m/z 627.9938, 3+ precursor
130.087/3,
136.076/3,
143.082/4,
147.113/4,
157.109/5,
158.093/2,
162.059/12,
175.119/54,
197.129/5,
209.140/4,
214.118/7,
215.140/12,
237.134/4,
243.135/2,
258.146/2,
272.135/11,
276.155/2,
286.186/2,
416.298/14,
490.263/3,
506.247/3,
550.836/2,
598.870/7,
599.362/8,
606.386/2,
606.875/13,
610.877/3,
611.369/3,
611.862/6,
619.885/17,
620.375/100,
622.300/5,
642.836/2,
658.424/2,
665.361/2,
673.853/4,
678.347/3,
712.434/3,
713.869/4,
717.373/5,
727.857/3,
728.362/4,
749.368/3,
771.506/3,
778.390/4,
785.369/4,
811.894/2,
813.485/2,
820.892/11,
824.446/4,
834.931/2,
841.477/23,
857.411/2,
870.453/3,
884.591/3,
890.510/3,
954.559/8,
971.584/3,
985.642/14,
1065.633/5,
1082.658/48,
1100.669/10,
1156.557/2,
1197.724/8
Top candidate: AAALEAAKADLETHSVER, 99%
Mods: none
Chemical formula: C79H132N24O29
Calculated monoisotopic mass: 1880.9592 Da
Bonds covered: 11 of 17
Observed mass: 1880.960 Da
Fragment annotation:
175.12 y1
214.12 b3
157.11 y1-H2O
778.39 y14++
143.08 b2
728.36 y6
713.87 y13++
678.35 y12++
490.26 y4
870.45 y16++
1156.56 y10
158.09 y1-NH3
834.93 y15++
857.41 y7
642.84 y11++
Likely interfering peptide: RDTLLLELKR [z=2] - b2 272.14, y3 416.30, y5 658.42, b6 712.43, y6 771.51, b7 841.48, y7 884.59, b8 954.56, y8 985.64, b9 1082.66, y9 1100.67

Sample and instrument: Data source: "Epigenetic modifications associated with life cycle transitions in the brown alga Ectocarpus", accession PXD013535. Organism of origin: Ectocarpus siliculosus. Sample conditions: strain: Ec32; material: histones from isolated nuclei; extract: acid-extracted histones, SDS-PAGE gel band, protease digest. Proteins were proteolysed with trypsin. Recorded with HCD fragmentation (instrument: Q Exactive HF-X).